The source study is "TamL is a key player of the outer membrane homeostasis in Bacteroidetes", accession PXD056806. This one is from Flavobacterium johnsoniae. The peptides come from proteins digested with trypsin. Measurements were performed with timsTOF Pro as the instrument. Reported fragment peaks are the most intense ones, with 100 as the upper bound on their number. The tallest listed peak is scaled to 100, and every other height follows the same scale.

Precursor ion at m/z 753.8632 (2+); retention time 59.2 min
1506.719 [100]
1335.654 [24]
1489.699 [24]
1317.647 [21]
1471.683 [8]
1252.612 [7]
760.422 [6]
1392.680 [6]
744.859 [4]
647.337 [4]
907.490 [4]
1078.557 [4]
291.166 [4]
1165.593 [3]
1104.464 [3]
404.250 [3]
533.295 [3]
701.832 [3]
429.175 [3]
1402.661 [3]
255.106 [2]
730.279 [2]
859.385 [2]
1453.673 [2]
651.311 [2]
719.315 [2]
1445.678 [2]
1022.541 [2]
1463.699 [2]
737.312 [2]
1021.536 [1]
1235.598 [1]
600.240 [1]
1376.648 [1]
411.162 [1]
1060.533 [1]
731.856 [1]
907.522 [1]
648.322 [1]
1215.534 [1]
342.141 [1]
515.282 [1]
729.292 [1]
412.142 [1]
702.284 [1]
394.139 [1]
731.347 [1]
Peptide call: NGT(-h2o)SSGNFLNELSGK
Certainty: 85%
Also possible: none of these (15%)
Theoretical neutral mass: 1505.7110 Da | Intensity explained: 77% | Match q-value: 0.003 | Source protein: SusC-like TonB-dependent receptor (Fjoh_0403, A5FMY7) | Position in protein: 133-147 | Taxon: Flavobacterium johnsoniae
Annotated peaks:
m/z 255.106: b3
m/z 291.166: y3
m/z 342.141: b4
m/z 404.250: y4
m/z 411.162: b5-H2O
m/z 412.142: b5-NH3
m/z 429.175: b5
m/z 515.282: y5-H2O
m/z 533.295: y5
m/z 600.240: b7
m/z 647.337: y6
m/z 729.292: b8-H2O
m/z 730.279: b8-NH3
m/z 744.859: precursor-H2O++
m/z 760.422: y7
m/z 907.490: y8
m/z 1021.536: y9
m/z 1022.541: y9 M+1
m/z 1060.533: y10-H2O
m/z 1078.557: y10
m/z 1165.593: y11
m/z 1235.598: y12-NH3
m/z 1252.612: y12
m/z 1317.647: y13-H2O
m/z 1335.654: y13
m/z 1392.680: y14
m/z 1506.719: precursor